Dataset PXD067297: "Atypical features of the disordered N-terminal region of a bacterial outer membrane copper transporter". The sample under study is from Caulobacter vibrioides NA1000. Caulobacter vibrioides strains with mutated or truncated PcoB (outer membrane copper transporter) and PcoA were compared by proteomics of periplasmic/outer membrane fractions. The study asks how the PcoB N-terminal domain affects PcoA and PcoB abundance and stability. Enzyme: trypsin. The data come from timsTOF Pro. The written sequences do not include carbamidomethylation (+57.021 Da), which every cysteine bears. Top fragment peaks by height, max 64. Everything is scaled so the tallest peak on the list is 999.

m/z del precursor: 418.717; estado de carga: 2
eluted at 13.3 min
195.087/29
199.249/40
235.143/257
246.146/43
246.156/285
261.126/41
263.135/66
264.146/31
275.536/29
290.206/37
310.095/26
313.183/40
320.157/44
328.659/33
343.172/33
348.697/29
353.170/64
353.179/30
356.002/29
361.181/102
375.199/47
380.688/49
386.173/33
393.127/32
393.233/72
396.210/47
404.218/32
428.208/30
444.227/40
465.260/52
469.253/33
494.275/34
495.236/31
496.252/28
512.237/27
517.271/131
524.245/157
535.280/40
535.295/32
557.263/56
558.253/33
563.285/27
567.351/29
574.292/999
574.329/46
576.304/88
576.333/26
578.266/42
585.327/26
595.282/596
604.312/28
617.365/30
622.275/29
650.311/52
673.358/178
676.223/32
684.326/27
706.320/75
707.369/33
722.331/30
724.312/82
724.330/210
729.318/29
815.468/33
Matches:
- YVGGVN[Deamidated]AR (secure)
PTMs: deamidation on N6; Molecular formula: C36H57N11O12; Bonds covered: 5 of 7; Source protein: Enolase (eno, B8GW68)
Ion assignments: a2 235.143; y2 246.156; b2 263.135; int(VGGV) 313.183; b3 320.157; y3-H2O 343.172; y3 361.181; y5 517.271; y6-NH3 557.263; y6 574.292; y7 673.358